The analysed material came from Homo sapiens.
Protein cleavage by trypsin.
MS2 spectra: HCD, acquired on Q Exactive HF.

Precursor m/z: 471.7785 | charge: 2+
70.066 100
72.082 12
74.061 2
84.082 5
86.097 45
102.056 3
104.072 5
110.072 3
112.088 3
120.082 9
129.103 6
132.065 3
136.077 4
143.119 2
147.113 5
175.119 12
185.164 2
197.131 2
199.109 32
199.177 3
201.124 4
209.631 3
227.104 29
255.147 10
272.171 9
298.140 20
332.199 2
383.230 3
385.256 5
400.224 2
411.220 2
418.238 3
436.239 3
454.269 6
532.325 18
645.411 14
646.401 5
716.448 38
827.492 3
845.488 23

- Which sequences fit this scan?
  1) PEALFLPR [very high]

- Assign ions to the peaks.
  imm P at 70.066 | imm L/I at 86.097 | imm E at 102.056 | imm R-NH3 at 112.088 | imm F at 120.082 | y1 at 175.119 | a2 at 199.109 | b2 at 227.104 | y2-NH3 at 255.147 | y2 at 272.171 | b3 at 298.140 | ALF internal at 332.199 | a4 at 383.230 | y3 at 385.256 | b4 at 411.220 | y4 at 532.325 | y5 at 645.411 | y6 at 716.448 | y7 at 845.488

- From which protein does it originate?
  Cadherin-6 (CDH6, P55285), residues 694 to 701.